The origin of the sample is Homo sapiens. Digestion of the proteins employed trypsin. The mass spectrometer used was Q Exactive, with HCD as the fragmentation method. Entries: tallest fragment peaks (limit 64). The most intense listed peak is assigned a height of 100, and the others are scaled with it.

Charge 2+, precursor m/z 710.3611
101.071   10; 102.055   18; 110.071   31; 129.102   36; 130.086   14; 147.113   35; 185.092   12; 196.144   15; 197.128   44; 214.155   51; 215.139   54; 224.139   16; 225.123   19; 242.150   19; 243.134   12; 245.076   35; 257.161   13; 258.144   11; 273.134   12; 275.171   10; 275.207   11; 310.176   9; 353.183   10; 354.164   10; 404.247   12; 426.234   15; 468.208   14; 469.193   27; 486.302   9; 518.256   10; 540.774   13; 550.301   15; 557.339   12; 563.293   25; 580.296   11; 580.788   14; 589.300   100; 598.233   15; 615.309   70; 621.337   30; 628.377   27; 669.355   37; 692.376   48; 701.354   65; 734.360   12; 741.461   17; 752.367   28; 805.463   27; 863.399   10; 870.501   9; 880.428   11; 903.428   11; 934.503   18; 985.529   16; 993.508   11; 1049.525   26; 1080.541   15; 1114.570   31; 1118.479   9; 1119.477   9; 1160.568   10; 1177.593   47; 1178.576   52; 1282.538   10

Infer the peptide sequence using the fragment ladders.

Precursor m/z 710.3611 at 2+ works out to 1418.708 Da neutral mass.

y series from the C-terminal end, starting value H2O + H+ (19.018):
y1 147.113: +128.095 = K
y2 275.207: +128.094 = K
y4 550.301: +275.094 = tentatively M(+15.99) + Q, order unknown
y5 621.337: +71.036 = A
y6 692.376: +71.039 = A
y7 805.463: +113.087 = L/I
y8 934.503: +129.040 = E
y9 1049.525: +115.022 = D
y10 1178.576: +129.051 = E
Intact peptide (MH+) less the final y ion: 241.14 = tentatively L/I + Q, order unknown

The steps fix <gap 241.14>EDELAA<gap 275.094>KK, where a mass stands for residues that they leave open. Leu and Ile weigh the same, so both are written L.

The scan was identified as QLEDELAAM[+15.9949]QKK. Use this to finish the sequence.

- QL: calculated 241.143, observed 241.14
- M[+15.9949]Q: calculated 275.094, observed 275.094
Peptide mass: 1418.708 Da (calculated).

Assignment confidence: confident
Peak assignments:
101.071 a1
102.055 immonium E
129.102 y1-H2O
130.086 y1-NH3
147.113 y1
214.155 a2
224.139 b2-H2O
225.123 b2-NH3
242.150 b2
275.207 y2
353.183 b3-H2O
354.164 b3-NH3
468.208 b4-H2O
469.193 b4-NH3
486.302 y4-CH4SO
550.301 y4
557.339 y5-CH4SO
580.788 y10-H2O(2+)
598.233 b5-NH3
621.337 y5
628.377 y6-CH4SO
692.376 y6
701.354 p-H2O(2+)
741.461 y7-CH4SO
805.463 y7
870.501 y8-CH4SO
934.503 y8
985.529 y9-CH4SO
1049.525 y9
1114.570 y10-CH4SO
1160.568 y10-H2O
1178.576 y10